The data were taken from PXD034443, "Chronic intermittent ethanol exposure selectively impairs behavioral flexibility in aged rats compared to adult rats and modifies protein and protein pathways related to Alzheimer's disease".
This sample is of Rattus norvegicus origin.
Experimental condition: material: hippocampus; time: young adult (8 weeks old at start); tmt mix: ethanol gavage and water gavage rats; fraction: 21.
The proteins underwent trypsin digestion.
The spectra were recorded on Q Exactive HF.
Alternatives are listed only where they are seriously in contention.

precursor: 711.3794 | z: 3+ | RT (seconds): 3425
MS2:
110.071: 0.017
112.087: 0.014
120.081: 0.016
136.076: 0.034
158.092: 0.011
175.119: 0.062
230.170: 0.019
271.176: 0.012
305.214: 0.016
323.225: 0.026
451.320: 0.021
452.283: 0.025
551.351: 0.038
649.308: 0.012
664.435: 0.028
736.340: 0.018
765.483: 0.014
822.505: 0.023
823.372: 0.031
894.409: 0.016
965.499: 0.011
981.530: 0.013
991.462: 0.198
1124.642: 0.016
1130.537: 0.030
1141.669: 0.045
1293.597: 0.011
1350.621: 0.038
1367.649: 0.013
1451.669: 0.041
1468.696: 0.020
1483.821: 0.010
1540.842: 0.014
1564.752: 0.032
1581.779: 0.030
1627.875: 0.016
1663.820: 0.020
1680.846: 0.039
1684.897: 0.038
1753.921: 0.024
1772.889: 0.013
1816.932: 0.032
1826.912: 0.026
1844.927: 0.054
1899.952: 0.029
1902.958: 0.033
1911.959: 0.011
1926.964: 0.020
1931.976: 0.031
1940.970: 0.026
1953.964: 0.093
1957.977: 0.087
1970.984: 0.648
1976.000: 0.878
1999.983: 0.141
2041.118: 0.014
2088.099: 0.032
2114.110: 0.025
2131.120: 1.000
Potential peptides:
- [TMTpro]-FVLTGYRPASSGSGC[Carbamidomethyl]LR (0.99)
PTMs: a TMTpro tag on the N-terminus and carbamidomethylation on C15 | Calculated monoisotopic mass: 2131.1169 Da | Precursor mass error: -0.2 ppm | Explained intensity: 26% | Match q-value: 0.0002 | From protein: Progestin and adipoQ receptor family member IV (Paqr4, A0A8I6A5M9) | Species: Rattus norvegicus | Residues whose order the peaks leave open: Y6-R7
Assigned peaks: y10 at 991.462 | y1 at 175.119 | b15 at 1844.927 | b7 at 1141.669 | y14-NH3 at 1451.669 | y16 at 1680.846 | b14 at 1684.897 | b2 at 551.351 | y13-NH3 at 1350.621 | Imm-Y at 136.076 | a15 at 1816.932 | y15-NH3 at 1564.752 | y8 at 823.372 | y11-NH3 at 1130.537 | y15 at 1581.779 | b3 at 664.435 | b15-H2O at 1826.912 | b16-NH3 at 1940.970 | b1 at 452.283 | b5 at 822.505 | y14 at 1468.696 | y16-NH3 at 1663.820 | y7 at 736.340 | y9 at 894.409 | b7-NH3 at 1124.642 | cleaved tag at 305.214 | b13 at 1627.875 | Imm-F at 120.081 | b4 at 765.483 | Imm-R-NH3 at 112.087 | b12 at 1540.842 | y13 at 1367.649 | y2-NH3 at 271.176 | y6 at 649.308 | y12-NH3 at 1293.597 | y1-NH3 at 158.092 | b11 at 1483.821